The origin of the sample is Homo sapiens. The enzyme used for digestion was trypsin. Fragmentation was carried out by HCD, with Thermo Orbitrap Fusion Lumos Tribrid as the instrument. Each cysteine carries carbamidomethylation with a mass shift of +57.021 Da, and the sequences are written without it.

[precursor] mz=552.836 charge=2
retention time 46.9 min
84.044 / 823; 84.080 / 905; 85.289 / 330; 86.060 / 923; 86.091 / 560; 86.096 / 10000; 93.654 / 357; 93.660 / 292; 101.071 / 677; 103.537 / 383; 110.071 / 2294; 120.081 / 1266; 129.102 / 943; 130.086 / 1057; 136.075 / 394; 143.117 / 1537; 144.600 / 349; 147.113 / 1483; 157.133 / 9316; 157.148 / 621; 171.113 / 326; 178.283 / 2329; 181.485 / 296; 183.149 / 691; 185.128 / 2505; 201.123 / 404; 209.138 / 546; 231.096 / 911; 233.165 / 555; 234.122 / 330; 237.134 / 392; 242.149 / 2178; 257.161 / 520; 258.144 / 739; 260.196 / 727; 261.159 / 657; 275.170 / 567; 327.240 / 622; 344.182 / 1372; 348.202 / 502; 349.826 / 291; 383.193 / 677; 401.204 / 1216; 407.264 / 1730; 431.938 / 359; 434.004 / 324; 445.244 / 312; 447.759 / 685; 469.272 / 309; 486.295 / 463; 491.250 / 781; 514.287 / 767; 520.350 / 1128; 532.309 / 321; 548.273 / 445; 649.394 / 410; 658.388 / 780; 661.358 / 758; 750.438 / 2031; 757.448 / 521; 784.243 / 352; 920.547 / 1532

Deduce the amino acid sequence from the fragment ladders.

The neutral mass is 1103.657 Da for the 2+ precursor at m/z 552.836.

y fragments, read from the C-terminus, starting with one water and one proton (19.018):
y1 147.113: +128.095 = K
y2 260.196: +113.083 = L/I
y3 407.264: +147.068 = F
y4 520.350: +113.086 = L/I
y5 649.394: +129.044 = E
y6 750.438: +101.044 = T
y8 920.547: +170.109 = a gap, perhaps A + V, or G + L/I
Delta mass, final y ion to intact peptide (MH+): 184.12 = a gap, perhaps A + L/I

b series, read from the N-terminus, beginning at a proton (1.007):
b2 185.128: +184.121 = a gap, perhaps A + L/I
b3 242.149: +57.021 = G

The complement of y 750.438 lies 113.09 from b 242.149: L/I

The steps fix [gap 184.121]GLTELFLK, where a mass stands for residues that they leave open. L is written for L/I.

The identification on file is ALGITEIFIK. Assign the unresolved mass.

AL accounts for the 184.121 gap (calc. 184.121).
Its calculated mass is 1103.659 Da, and the precursor gives 1103.657.

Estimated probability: 99%
What each peak is: 84.04 [Imm-E-H2O]; 84.08 [Imm-K-NH3]; 86.10 [Imm-L/I]; 120.08 [Imm-F]; 129.10 [y1-H2O]; 130.09 [y1-NH3]; 143.12 [internal LG-CO]; 147.11 [y1]; 157.13 [a2]; 171.11 [internal LG]; 185.13 [b2]; 231.10 [internal TE]; 233.17 [internal IF-CO]; 242.15 [b3]; 260.20 [y2]; 261.16 [internal IF]; 344.18 [internal ITE]; 401.20 [internal GITE]; 407.26 [y3]; 491.25 [internal TEIF]; 520.35 [y4]; 649.39 [y5]; 750.44 [y6]; 920.55 [y8]